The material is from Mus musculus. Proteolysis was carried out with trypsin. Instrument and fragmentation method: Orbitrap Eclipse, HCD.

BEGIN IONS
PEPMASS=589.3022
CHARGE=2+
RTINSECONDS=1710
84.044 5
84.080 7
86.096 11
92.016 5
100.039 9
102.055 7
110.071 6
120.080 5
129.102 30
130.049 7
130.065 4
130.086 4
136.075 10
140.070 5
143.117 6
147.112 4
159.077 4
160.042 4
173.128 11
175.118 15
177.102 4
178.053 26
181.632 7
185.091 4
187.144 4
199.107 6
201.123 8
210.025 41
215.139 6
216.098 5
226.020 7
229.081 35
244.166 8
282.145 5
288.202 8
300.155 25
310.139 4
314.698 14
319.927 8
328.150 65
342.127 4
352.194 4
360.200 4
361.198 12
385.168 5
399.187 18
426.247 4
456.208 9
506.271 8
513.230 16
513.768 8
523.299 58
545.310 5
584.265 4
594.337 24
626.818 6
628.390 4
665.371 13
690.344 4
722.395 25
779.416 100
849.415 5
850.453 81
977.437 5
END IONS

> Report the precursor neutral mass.
(m/z − 1.00728) × 2 = 1176.590 Da.

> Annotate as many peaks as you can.
- y1+, 175.118
- y4+, 426.247
- y5+, 523.299
- y6+, 594.337
- y7+, 665.371
- y8+, 722.395
- y9+, 779.416
- y10+, 850.453
- b1+, 100.039
- b2+, 229.081
- b3+, 328.150
- b4+, 399.187
- b5+, 456.208
- b6+, 513.230
- b7+, 584.265
- y3-NH3+, 352.194
- y5-NH3+, 506.271
- b3-H2O+, 310.139
- a3+, 300.155
- immonium E-H2O, 84.044
- immonium E, 102.055

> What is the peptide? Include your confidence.
[+42.0106]-GEVAGGAAPGPPR, probability 0.99